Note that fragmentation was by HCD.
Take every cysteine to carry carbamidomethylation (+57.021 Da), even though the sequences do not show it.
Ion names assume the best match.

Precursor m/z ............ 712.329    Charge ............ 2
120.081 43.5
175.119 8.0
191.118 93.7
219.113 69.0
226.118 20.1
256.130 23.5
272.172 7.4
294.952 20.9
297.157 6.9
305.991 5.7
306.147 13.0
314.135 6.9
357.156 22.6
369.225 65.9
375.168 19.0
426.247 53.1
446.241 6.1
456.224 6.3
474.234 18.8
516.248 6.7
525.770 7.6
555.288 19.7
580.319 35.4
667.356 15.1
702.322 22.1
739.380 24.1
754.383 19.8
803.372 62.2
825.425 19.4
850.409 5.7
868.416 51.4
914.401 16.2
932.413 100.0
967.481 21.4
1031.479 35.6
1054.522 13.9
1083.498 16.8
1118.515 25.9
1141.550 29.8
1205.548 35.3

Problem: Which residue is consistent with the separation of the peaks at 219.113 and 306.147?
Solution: Observed difference: 87.034. Matching residue: serine (S). Residue mass: 87.032.

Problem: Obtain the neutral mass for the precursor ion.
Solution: It comes to 1422.643 Da, via (m/z − 1.00728) × 2.

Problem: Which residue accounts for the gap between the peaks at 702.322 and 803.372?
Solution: Here the gap is 101.050, a match for threonine (T) with its residue mass of 101.048.

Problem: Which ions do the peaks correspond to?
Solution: y1 175.12 | y2 272.17 | y3 369.23 | y4 426.25 | y5 555.29 | y6 702.32 | y7 803.37 | y8 932.41 | y9 1031.48 | y9²⁺ 516.25 | y10 1118.52 | y11 1205.55 | b2 219.11 | b3 306.15 | y8-CH4SO 868.42 | y8-H2O 914.40 | y9-CH4SO 967.48 | y10-CH4SO 1054.52 | y11-CH4SO 1141.55 | b4-H2O 375.17 | b5-H2O 474.23 | a2 191.12 | immonium F 120.08

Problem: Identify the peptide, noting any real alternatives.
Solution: AFSSVETM(ox)EGPPR
Estimated confidence: 99%
Apparently also in the isolation window: SPEPGPSSSIGSPQASSPPRPN/3 at m/z 711.68, with b3 314.14 | y5 580.32 | y6 667.36 | y7 754.38 | y8 825.43 | b12 1083.50